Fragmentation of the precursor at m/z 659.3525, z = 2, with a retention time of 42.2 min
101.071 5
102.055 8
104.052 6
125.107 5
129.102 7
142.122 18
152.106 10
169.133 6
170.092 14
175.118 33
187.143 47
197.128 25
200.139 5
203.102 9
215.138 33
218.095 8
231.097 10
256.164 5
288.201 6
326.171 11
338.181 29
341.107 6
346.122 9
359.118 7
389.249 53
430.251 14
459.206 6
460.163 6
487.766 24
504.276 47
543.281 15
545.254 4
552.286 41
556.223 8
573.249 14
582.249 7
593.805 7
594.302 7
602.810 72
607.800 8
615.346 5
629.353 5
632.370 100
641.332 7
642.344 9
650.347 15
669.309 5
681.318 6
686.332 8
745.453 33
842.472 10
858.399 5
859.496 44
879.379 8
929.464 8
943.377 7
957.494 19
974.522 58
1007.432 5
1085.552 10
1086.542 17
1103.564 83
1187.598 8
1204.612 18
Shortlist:
* LTEDNIKDTLR	99%
Mods: none
Elemental formula: C55H96N16O21
Calculated monoisotopic mass: 1316.6936 Da
Precursor error: -2.4 ppm
Bond coverage: 10 of 10
Precursor neutral mass: 1316.690 Da
Order taken from the database: none
Interpreted peaks:
* 102.055 = E immonium
* 175.118 = y(1)
* 187.143 = a(2)
* 197.128 = b(2)-18
* 203.102 = internal-TE-28
* 215.138 = b(2)
* 231.097 = internal-TE
* 288.201 = y(2)
* 326.171 = b(3)-18
* 341.107 = internal-EDN-18
* 346.122 = internal-TED
* 359.118 = internal-EDN
* 389.249 = y(3)
* 430.251 = y(7)^2
* 459.206 = b(4)
* 460.163 = internal-TEDN
* 487.766 = y(8)^2
* 504.276 = y(4)
* 543.281 = y(9)-18^2
* 545.254 = a(5)
* 552.286 = y(9)^2
* 556.223 = b(5)-17
* 573.249 = b(5)
* 593.805 = y(10)-18^2
* 594.302 = y(10)-18^2 M+1
* 602.810 = y(10)^2
* 615.346 = y(5)-17
* 632.370 = y(5)
* 650.347 = precursor-18^2
* 669.309 = b(6)-17
* 686.332 = b(6)
* 745.453 = y(6)
* 842.472 = y(7)-17
* 859.496 = y(7)
* 957.494 = y(8)-17
* 974.522 = y(8)
* 1085.552 = y(9)-18
* 1086.542 = y(9)-17
* 1103.564 = y(9)
* 1204.612 = y(10)

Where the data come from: Species sampled: Vibrio cholerae O1 biovar El Tor str. N16961. Anti-FLAG co-immunoprecipitation from mid-log LB cultures; SP3 cleanup, reduction, alkylation, trypsin digestion; nanoLC on Acclaim PepMap C18 (50 cm) coupled to Q Exactive Plus; Proteome Discoverer SequestHT search. Sample conditions: material: cell lysate immunoprecipitate; genotype: wild type with SPA-tagged vcdP over-expression plasmid; treatment: anti-FLAG pull-down; medium: LB; time: mid-log phase. The sample was digested using trypsin. MS/MS on Q Exactive Plus, fragmentation by HCD.